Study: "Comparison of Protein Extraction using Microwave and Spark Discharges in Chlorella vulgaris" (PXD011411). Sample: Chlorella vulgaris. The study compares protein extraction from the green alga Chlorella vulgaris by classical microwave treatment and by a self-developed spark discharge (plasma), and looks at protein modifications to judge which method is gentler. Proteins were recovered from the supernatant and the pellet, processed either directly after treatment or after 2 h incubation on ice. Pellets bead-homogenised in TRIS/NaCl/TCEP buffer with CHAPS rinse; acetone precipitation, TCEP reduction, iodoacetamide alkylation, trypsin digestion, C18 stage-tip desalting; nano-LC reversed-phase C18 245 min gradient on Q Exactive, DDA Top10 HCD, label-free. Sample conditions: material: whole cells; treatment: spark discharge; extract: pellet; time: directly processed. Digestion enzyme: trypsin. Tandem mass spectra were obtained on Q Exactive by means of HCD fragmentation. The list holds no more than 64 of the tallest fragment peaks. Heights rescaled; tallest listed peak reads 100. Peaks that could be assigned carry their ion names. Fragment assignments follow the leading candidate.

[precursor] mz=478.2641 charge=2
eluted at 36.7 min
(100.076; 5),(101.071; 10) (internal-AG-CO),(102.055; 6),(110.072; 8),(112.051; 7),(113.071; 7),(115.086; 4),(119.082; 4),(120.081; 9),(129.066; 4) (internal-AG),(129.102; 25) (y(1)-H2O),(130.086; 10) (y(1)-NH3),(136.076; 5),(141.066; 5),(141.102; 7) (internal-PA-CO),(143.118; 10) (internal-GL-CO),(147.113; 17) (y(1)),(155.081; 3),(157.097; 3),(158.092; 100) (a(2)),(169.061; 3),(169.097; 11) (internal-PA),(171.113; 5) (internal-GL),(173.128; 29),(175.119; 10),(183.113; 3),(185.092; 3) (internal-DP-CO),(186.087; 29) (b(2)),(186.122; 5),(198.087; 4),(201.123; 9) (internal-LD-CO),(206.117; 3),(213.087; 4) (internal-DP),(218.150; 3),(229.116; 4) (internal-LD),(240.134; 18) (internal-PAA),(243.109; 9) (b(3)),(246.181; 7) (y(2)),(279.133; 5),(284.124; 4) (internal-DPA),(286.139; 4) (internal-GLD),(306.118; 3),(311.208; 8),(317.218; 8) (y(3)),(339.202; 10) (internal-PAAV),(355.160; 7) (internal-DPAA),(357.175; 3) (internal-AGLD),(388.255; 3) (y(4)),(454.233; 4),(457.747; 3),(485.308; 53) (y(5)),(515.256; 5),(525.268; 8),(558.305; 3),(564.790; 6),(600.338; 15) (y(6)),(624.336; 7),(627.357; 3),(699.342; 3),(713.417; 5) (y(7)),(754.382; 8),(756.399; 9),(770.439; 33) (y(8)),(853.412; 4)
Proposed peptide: [+57.0215]-GAGLDPAAVK
Chance of being right: 65%